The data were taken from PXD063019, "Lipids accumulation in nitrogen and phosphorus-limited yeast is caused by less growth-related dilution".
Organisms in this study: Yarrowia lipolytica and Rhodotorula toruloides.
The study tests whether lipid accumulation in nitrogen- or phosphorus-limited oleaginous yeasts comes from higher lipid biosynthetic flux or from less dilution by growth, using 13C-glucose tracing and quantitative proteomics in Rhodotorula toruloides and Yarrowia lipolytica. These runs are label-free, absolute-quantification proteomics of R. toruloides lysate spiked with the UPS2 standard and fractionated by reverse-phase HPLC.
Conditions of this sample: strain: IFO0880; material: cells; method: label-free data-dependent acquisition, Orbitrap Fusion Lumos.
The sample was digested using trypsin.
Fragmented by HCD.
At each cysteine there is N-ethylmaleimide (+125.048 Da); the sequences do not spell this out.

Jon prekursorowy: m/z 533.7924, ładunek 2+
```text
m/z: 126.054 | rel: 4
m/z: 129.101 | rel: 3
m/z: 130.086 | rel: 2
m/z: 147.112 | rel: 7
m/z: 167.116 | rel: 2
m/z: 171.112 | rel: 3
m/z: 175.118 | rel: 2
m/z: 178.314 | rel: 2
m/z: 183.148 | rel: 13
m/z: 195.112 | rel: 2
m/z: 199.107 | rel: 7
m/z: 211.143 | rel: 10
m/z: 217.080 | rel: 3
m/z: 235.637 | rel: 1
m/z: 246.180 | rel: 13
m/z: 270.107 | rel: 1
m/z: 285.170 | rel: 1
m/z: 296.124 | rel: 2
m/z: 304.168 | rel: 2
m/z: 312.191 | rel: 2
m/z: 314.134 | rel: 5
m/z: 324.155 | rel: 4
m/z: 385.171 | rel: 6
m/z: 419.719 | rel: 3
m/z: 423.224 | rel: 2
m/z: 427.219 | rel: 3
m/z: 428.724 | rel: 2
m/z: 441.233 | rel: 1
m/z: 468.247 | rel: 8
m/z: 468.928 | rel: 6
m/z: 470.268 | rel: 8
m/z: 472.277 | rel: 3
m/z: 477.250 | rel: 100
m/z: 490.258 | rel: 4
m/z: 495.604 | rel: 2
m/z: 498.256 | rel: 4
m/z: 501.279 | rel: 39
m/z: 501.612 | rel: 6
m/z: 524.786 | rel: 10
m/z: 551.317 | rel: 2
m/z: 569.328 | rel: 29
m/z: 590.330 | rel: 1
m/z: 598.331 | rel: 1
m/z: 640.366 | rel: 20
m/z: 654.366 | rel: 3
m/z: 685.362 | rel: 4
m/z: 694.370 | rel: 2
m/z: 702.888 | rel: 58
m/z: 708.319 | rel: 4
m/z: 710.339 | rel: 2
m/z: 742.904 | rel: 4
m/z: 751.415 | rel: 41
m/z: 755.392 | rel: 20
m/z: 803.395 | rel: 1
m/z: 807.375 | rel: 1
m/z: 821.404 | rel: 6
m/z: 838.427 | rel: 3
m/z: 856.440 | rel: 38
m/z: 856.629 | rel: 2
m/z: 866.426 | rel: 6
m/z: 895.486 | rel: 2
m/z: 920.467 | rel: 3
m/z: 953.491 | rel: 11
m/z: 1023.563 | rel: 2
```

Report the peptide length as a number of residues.
The peptide has 10 residues.

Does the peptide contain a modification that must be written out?
The answer is no.

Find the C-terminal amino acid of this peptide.
It is lysine (K).

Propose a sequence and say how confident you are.
LPTDAPPEVK (0.99)

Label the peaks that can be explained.
129.101 y1-H2O+, 130.086 y1-NH3+, 147.112 y1+, 167.116 internal PP-CO, 171.112 internal PT-CO, 183.148 a2+, 195.112 internal PP, 199.107 internal PT, 211.143 b2+, 217.080 internal TD, 246.180 y2+, 285.170 y5++, 296.124 internal PTD-H2O, 312.191 b3+, 314.134 internal PTD, 324.155 internal PPE, 385.171 internal PTDA, 419.719 y8-H2O++, 423.224 internal PPEV, 427.219 b4+, 428.724 y8++, 468.247 y9-H2O++, 472.277 y4+, 477.250 y9++, 498.256 b5+, 524.786 precursor-H2O++, 551.317 y5-H2O+, 569.328 y5+, 640.366 y6+, 755.392 y7+, 803.395 b8-H2O+, 821.404 b8+, 838.427 y8-H2O+, 856.440 y8+, 920.467 b9+, 953.491 y9+

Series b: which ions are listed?
b2, b3, b4, b5, b8 and b9.